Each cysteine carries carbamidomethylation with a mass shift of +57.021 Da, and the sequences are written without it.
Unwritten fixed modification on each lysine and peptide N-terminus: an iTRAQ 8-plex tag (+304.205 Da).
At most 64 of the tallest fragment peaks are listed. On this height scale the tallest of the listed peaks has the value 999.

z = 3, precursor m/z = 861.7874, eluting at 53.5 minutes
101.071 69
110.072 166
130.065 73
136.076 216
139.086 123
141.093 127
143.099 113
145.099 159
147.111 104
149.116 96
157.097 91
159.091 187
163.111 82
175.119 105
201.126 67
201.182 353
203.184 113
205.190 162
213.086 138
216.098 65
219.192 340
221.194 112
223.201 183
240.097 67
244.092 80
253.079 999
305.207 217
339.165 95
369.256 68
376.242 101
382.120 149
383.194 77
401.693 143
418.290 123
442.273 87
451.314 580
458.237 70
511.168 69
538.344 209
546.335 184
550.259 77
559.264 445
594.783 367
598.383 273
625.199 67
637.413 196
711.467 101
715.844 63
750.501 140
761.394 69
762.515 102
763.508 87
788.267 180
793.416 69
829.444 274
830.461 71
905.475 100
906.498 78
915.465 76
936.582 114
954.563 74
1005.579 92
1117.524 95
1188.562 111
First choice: HCEALSDAIEQADQLFK
Match confidence: very high
Chemical formula: C98[13C]14H179N29[15N]2O36S
Calculated monoisotopic mass: 2582.3260 Da
Explained intensity: 28%
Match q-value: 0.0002
Identified fragments: [(451.314, "y1"), (598.383, "y2"), (711.467, "y3"), (954.563, "y5"), (442.273, "b1"), (401.693, "b4^2"), (915.465, "b5"), (458.237, "b5^2"), (1117.524, "b7"), (559.264, "b7^2"), (1188.562, "b8"), (594.783, "b8^2"), (715.844, "b10^2"), (550.259, "b7-18^2"), (101.071, "immonium Q"), (110.072, "immonium H")]

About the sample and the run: Derived from Penaeus vannamei. Conditions of this sample: material: hepatopancreas; treatment: white spot syndrome virus infection; time: 12 h post infection. The protein sample was treated with trypsin for digestion. The data come from Q Exactive HF.